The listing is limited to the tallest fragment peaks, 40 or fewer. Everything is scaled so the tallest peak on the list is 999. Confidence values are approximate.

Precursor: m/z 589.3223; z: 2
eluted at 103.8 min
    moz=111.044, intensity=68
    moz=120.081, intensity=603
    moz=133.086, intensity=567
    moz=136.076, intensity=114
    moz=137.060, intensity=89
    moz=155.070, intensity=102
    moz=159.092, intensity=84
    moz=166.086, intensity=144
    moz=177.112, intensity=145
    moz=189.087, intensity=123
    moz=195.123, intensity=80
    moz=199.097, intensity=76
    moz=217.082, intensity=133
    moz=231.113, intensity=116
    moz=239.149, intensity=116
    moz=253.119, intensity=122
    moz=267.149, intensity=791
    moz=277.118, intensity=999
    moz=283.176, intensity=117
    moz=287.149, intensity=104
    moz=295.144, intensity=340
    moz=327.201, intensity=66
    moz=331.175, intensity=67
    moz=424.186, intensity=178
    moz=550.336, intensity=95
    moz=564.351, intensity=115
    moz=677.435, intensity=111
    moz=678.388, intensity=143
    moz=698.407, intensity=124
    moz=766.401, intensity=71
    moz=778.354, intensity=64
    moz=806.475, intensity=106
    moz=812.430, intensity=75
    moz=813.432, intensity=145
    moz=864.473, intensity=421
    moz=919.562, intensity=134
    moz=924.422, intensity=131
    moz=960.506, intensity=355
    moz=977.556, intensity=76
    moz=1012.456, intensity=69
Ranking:
1) EAIWQRVYL (90%)
Modified residues: none
Molecular formula: C56H84N14O14
Precursor mass error: +0.8 ppm
Matched intensity: 13%
Bond coverage: 4 of 8
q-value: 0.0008
Neutral mass: 1176.630 Da
Stretches of unproven order: E1-A2, R6-L9
Interpreted peaks:
550.336  y4
678.388  y5
864.473  y6
977.556  y7
766.401  b6-H2O
136.076  immonium Y
159.092  immonium W

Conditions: Biological source: Homo sapiens. Sample details: material: primary tumor tissue (rectum); clinical group: rectum adenocarcinoma; extract: HLA class I peptides (W6/32 immunoprecipitation). Protease treatment was omitted before the peptides were measured. These spectra were measured on Orbitrap Ascend.